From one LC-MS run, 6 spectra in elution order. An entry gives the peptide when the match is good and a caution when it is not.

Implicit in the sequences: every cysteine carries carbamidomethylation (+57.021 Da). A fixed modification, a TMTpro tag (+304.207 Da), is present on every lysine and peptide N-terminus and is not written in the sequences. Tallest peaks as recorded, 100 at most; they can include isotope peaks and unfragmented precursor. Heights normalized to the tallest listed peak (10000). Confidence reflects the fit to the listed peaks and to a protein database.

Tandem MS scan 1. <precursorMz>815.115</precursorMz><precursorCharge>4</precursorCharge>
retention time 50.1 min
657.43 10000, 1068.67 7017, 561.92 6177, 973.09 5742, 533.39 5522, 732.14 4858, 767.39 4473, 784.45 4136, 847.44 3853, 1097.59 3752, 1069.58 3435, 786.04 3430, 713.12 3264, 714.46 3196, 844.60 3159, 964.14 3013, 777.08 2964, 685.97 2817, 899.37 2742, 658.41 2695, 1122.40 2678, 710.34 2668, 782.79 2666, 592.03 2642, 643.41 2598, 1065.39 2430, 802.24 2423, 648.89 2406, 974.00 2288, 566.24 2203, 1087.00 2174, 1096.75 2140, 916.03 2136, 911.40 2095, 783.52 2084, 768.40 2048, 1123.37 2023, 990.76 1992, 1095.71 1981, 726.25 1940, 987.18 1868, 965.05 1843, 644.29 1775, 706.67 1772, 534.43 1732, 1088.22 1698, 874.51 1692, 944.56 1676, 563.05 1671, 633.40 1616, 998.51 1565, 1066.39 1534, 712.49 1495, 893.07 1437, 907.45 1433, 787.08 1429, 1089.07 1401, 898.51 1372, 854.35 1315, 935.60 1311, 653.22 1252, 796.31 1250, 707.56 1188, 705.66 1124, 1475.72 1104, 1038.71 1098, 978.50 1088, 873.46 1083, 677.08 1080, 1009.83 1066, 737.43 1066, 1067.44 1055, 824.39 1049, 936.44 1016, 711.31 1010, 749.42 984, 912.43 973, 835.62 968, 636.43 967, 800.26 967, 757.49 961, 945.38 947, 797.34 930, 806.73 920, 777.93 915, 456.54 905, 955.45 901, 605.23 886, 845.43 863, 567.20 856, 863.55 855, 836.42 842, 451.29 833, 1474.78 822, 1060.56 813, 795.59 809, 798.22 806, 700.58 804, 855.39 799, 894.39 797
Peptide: SGNFGGSRN[Deamidated]MGGPYGGGNYGPGGSGGSGGYGGR, uncertain; alternatively SGN[Deamidated]FGGSRNMGGPYGGGNYGPGGSGGSGGYGGR, outside chance
Fragment ions, assuming the first: {"566.24": "y6", "653.22": "y7", "854.35": "y10", "1065.39": "y13", "533.39": "y13(2+)", "1122.40": "y14", "561.92": "y14(2+)", "700.58": "y16(2+)", "757.49": "y18(2+)", "786.04": "y19(2+)", "916.03": "y21(2+)", "944.56": "y22(2+)", "973.09": "y23(2+)", "1038.71": "y24(2+)", "824.39": "b6", "592.03": "b9(2+)", "657.43": "b10(2+)", "685.97": "b11(2+)", "714.46": "b12(2+)", "844.60": "b14(2+)", "987.18": "b18(2+)", "1068.67": "b19(2+)", "749.42": "b5-H2O", "710.34": "y8 or b4", "767.39": "b5 or y9", "911.40": "y11 or b7", "567.20": "y6 13C", "855.39": "y10 13C", "1066.39": "y13 13C", "1123.37": "y14 13C"}

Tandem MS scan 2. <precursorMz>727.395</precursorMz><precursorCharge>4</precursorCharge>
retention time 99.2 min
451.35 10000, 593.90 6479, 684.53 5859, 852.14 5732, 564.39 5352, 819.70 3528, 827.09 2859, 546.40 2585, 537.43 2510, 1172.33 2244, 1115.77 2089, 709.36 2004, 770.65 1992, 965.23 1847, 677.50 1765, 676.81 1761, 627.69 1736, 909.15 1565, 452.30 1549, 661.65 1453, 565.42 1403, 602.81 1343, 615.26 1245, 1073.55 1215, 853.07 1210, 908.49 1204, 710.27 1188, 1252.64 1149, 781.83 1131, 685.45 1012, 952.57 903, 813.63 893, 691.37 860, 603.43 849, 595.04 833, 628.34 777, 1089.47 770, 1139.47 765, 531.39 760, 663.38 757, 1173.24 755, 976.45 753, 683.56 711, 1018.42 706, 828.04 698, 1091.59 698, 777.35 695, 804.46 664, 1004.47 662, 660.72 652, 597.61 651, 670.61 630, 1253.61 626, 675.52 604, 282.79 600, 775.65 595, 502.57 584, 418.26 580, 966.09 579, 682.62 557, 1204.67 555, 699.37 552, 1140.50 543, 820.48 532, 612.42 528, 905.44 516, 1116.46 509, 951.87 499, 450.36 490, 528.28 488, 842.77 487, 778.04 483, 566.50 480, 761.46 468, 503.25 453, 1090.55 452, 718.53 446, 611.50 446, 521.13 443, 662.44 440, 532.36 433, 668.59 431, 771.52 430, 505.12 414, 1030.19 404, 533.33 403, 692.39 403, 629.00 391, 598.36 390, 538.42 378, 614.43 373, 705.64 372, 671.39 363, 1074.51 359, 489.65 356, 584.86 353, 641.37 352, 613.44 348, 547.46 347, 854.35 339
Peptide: IIN[Deamidated]DDQSLYADVYLEDGLIK, probable
Modifications: deamidation on N3 | Molecular formula: C119[13C]14H210N24[15N]4O43 | Residues the ladder does not order: N3-D4, D5-Q6, S7-L8, A10-V12, Y13-L14, E15-G17
Fragment ions: {"451.35": "y1", "564.39": "y2", "677.50": "y3", "770.65": "y11(2+)", "852.14": "y12(2+)", "418.26": "b1", "531.39": "b2", "761.46": "b4", "1004.47": "b6", "1204.67": "b8", "684.53": "b9(2+)", "827.09": "b12(2+)", "965.23": "b14(2+)", "1115.77": "b17(2+)", "1172.33": "b18(2+)", "908.49": "y13(2+) or b13(2+)", "1073.55": "y16(2+) or b7-H2O", "452.30": "y1 13C", "565.42": "y2 13C"}

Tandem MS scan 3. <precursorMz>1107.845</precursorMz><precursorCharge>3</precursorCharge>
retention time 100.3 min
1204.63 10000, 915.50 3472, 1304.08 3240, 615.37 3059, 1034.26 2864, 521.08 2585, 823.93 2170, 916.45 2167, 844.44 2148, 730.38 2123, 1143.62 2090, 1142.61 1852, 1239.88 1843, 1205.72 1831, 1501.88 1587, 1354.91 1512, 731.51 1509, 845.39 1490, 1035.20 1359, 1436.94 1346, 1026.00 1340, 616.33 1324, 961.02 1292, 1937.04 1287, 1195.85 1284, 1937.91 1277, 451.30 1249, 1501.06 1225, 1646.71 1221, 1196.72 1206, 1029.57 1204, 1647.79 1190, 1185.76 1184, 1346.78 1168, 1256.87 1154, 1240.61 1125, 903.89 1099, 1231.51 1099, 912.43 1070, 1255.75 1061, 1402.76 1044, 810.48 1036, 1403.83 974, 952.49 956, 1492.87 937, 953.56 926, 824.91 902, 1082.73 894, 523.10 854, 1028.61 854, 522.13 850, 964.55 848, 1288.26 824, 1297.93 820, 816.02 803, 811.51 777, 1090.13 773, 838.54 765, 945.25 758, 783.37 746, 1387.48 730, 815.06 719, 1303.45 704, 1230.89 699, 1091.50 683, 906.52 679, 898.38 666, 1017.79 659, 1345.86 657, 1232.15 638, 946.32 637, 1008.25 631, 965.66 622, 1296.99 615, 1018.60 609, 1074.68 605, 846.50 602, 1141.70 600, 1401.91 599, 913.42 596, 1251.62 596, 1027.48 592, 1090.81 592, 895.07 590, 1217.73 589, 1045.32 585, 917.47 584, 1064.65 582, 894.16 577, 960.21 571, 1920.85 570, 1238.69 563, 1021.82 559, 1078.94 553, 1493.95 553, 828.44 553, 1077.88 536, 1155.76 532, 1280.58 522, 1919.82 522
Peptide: SDFEEN[Deamidated]GSM[Oxidation]DNVCLFLNLANDPTIER, probable; alternatively SDFEENGSM[Oxidation]DN[Deamidated]VCLFLNLANDPTIER, outside chance
Modifications: deamidation on N6 and oxidation on M9 | Molecular formula: C134[13C]7H218N34[15N]2O52S2 | Residues the ladder does not order: S1-E4, G7-D10, N11-V12, P22-R26
Fragment ions, assuming the first: {"615.37": "y5", "730.38": "y6", "844.44": "y7", "915.50": "y8", "1028.61": "y9", "1142.61": "y10", "1255.75": "y11", "1402.76": "y12", "838.54": "y14(2+)", "945.25": "y16(2+)", "783.37": "b4", "912.43": "b5", "1027.48": "b6", "1646.71": "b12", "823.93": "b12(2+)", "903.89": "b13(2+)", "1919.82": "b14", "1034.26": "b15(2+)", "1239.88": "b19(2+)", "898.38": "y8-NH3", "1238.69": "y11-NH3", "895.07": "b13-H2O(2+)", "616.33": "y5 13C", "845.39": "y7 13C", "913.42": "b5 13C", "916.45": "y8 13C", "1403.83": "y12 13C", "1647.79": "b12 13C", "1920.85": "b14 13C"}

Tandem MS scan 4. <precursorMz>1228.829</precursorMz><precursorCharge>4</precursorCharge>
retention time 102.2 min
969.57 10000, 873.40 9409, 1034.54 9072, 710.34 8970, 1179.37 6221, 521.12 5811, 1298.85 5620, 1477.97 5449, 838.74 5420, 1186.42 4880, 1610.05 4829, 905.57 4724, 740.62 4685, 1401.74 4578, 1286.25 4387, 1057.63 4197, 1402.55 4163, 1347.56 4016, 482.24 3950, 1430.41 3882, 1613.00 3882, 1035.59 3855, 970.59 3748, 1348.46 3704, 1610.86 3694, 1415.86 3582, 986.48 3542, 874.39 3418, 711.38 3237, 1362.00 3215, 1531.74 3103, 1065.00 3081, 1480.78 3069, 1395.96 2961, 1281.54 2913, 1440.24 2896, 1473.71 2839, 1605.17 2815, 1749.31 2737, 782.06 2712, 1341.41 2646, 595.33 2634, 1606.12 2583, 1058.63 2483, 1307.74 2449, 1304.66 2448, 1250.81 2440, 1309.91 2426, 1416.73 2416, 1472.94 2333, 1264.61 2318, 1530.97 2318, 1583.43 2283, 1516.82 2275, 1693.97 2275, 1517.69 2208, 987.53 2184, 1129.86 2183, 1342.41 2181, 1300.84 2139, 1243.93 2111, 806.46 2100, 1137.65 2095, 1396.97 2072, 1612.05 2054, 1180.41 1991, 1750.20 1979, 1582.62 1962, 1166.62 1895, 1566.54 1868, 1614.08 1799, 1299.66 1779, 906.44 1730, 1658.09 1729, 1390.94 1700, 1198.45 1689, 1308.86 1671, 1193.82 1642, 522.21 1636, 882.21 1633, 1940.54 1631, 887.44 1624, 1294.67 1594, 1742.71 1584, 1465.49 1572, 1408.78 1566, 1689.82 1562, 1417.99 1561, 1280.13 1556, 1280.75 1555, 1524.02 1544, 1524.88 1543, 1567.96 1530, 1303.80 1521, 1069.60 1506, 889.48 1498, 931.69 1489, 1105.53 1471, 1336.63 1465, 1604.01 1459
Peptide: VSDTVVEPYNATLSIHQLVENTDETYCIDN[Deamidated]EALYDICFR, uncertain; alternatively VSDTVVEPYNATLSIHQLVEN[Deamidated]TDETYCIDNEALYDICFR, outside chance
Fragment ions, assuming the first: {"482.24": "y3", "595.33": "y4", "710.34": "y5", "873.40": "y6", "986.48": "y7", "1057.63": "y8", "1689.82": "y13", "1610.05": "y26(2+)", "806.46": "b5", "905.57": "b6", "1034.54": "b7", "1294.67": "b9", "1408.78": "b10", "1693.97": "b13", "1250.81": "b20(2+)", "1307.74": "b21(2+)", "1415.86": "b23(2+)", "1530.97": "b25(2+)", "887.44": "b6-H2O", "1298.85": "b21-H2O(2+)", "1186.42": "b19(2+) or y9", "711.38": "y5 13C", "874.39": "y6 13C", "906.44": "b6 13C", "987.53": "y7 13C", "1035.59": "b7 13C", "1058.63": "y8 13C"}

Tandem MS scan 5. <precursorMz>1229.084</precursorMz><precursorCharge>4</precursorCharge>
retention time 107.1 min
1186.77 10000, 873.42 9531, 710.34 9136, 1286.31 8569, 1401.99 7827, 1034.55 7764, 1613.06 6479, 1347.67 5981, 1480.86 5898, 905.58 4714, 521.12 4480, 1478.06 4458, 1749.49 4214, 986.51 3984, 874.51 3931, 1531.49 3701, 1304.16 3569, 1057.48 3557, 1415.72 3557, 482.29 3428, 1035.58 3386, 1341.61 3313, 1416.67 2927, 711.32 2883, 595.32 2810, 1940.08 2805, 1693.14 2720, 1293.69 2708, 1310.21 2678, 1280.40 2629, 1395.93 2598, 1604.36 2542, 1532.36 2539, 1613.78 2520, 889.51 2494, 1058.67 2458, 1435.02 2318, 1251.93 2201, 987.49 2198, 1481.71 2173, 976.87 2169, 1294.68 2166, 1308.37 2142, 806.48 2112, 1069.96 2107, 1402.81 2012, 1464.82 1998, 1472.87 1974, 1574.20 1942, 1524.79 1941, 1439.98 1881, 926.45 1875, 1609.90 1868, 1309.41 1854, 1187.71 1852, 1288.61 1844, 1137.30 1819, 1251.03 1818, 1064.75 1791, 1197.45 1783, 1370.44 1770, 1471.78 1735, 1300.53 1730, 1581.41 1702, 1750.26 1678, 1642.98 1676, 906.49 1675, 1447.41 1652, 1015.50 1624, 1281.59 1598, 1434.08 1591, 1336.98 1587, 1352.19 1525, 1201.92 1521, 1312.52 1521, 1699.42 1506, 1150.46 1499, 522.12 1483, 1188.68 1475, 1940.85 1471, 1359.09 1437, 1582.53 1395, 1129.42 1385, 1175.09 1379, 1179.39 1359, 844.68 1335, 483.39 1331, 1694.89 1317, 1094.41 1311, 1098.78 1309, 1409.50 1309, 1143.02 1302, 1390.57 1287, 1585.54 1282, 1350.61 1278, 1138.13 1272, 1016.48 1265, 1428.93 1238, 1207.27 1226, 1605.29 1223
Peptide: VSDTVVEPYN[Deamidated]ATLSIHQLVENTDETYCIDNEALYDICFR with an M+1 precursor, favoured; alternatively VSDTVVEPYNATLSIHQLVEN[Deamidated]TDETYCIDNEALYDICFR with an M+1 precursor, outside chance
Fragment ions, assuming the first: {"482.29": "y3", "595.32": "y4", "710.34": "y5", "873.42": "y6", "986.51": "y7", "1057.48": "y8", "1300.53": "y10", "1415.72": "y11", "926.45": "y14(2+)", "1609.90": "y26(2+)", "1940.08": "y32(2+)", "1336.98": "y33(3+)", "806.48": "b5", "905.58": "b6", "1034.55": "b7", "1694.89": "b13", "1137.30": "b18(2+)", "1186.77": "b19(2+)", "1308.37": "b21(2+)", "1531.49": "b25(2+)", "1613.06": "b26(2+)", "1693.14": "b27(2+)", "1749.49": "b28(2+)", "1471.78": "b24-H2O(2+)", "1480.86": "b24(2+) or b11", "483.39": "y3 13C", "711.32": "y5 13C", "874.51": "y6 13C", "906.49": "b6 13C", "987.49": "y7 13C", "1035.58": "b7 13C", "1058.67": "y8 13C", "1416.67": "y11 13C"}

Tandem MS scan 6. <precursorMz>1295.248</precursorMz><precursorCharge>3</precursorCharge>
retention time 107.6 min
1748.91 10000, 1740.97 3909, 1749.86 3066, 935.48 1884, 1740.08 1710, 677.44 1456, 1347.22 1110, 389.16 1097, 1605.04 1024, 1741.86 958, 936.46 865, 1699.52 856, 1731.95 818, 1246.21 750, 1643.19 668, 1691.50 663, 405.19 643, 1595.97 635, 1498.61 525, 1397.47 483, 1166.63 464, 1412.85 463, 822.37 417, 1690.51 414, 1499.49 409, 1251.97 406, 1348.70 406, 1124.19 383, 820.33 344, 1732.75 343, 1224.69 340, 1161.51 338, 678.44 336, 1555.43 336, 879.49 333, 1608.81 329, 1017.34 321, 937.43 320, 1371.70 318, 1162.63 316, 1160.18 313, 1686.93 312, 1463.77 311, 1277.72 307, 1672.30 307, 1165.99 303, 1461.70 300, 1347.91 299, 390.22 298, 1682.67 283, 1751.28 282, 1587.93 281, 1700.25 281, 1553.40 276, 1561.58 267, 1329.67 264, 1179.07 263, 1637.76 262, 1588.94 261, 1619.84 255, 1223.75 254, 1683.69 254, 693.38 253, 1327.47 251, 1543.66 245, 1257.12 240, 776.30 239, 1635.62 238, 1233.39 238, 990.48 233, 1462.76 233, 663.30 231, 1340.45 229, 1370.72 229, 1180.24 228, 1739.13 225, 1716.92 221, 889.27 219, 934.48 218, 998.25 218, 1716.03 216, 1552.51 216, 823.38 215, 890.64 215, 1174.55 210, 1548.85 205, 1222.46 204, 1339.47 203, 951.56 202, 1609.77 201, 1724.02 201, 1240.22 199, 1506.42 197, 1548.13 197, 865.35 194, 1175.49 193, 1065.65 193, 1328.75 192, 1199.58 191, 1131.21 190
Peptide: CVEELPEWNFDGSSTLQSEGSNSDMYLVPAAM[Oxidation], favoured; alternatively CVEELPEWNFDGSSTLQSEGSNSDMYLVP[Oxidation]AAM, outside chance
Fragment ions, assuming the first: {"405.19": "y4", "1371.70": "y13", "693.38": "b3", "822.37": "b4", "935.48": "b5", "1161.51": "b7", "1461.70": "b9", "1608.81": "b10", "1740.08": "b28(2+)", "677.44": "y13-H2O(2+)", "823.38": "b4 13C", "936.46": "b5 13C", "1462.76": "b9 13C", "1609.77": "b10 13C"}

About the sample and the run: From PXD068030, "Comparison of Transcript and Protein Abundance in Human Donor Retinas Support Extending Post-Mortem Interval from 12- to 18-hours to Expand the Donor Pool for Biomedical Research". Sample origin: Homo sapiens. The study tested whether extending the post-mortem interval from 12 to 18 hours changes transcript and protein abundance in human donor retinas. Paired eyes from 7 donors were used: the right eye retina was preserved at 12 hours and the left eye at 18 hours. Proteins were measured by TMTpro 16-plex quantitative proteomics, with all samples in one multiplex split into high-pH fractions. Recorded for this sample: material: retina (macular punch inferior to fovea); mixed in multiplex: post-mortem interval 12 h and 18 h, 7 donors; fraction: high pH fraction 22% acetonitrile. Digestion protease: trypsin. MS instrument: Orbitrap Eclipse | fragmentation: CID. MS2 resolution: low (0.5 m/z tolerance).